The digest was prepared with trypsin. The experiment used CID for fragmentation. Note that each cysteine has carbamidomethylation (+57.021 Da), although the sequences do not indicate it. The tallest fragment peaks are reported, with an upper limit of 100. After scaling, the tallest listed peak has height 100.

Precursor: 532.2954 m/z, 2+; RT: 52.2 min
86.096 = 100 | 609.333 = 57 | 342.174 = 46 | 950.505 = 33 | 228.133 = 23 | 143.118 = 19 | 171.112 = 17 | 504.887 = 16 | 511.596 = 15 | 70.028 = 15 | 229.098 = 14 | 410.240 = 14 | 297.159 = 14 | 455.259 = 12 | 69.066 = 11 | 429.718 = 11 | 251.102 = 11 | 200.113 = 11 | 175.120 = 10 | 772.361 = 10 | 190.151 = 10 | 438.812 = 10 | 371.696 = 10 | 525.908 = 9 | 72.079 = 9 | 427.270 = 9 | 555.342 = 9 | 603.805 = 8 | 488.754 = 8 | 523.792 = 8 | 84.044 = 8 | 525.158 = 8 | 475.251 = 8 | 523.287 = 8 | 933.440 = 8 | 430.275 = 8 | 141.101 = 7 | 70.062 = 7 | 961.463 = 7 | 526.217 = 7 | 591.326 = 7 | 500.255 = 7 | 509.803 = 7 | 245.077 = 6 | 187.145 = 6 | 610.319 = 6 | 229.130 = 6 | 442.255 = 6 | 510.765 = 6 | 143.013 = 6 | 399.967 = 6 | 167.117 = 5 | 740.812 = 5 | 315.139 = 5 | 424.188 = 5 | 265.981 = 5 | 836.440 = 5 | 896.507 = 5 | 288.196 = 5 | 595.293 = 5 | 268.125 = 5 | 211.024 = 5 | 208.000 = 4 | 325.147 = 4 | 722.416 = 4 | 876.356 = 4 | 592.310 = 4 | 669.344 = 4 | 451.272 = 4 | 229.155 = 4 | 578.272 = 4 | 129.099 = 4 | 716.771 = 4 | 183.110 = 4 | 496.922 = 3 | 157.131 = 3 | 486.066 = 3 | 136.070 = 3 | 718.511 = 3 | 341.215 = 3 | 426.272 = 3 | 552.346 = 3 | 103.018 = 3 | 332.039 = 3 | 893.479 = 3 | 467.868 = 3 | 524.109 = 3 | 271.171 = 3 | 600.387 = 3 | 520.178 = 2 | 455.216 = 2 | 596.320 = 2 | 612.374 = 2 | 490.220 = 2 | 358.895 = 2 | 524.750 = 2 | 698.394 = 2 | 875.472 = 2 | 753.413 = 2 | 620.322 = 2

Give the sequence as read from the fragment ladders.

The neutral mass is 1062.576 Da for the 2+ precursor at m/z 532.2954.

Start at 19.018 (water plus a proton) and follow the y series from the C-terminus:
y1 175.120: +156.102 = R
y ion 609.333: +434.213 = unidentified residues
y ion 722.416: +113.083 = L/I
y ion 893.479: +171.063 = possibly G + N
y ion 950.505: +57.026 = G
Whole peptide (MH+) minus the last y ion: 113.08 = L/I

b ladder, read from the N-terminal end, beginning with a proton (1.007):
b2 171.112: +170.105 = possibly A + V, or G + L/I
b3 228.133: +57.021 = G
b4 342.174: +114.041 = N
b5 455.259: +113.085 = L/I

That gives LGGNL(434.213 Da)R; these steps do not settle the rest. L stands for leucine or isoleucine, which have the same mass.

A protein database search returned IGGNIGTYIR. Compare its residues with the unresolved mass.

434.213 Da is GTYI, whose residues add up to 434.217.
Whole peptide: calculated 1062.582 Da, measured 1062.576.

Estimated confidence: almost certain
Fragment assignments: immonium L/I at 86.10, y5 at 609.33, b4 at 342.17, y9 at 950.51, b3 at 228.13, a2 at 143.12, b2 at 171.11, b5 at 455.26, y1 at 175.12, parent-H2O++ iso1 at 523.79, parent-H2O++ at 523.29, y5-H2O at 591.33, b4-NH3 at 325.15, y6 at 722.42, y5-NH3 at 592.31, y8 at 893.48, y8-H2O at 875.47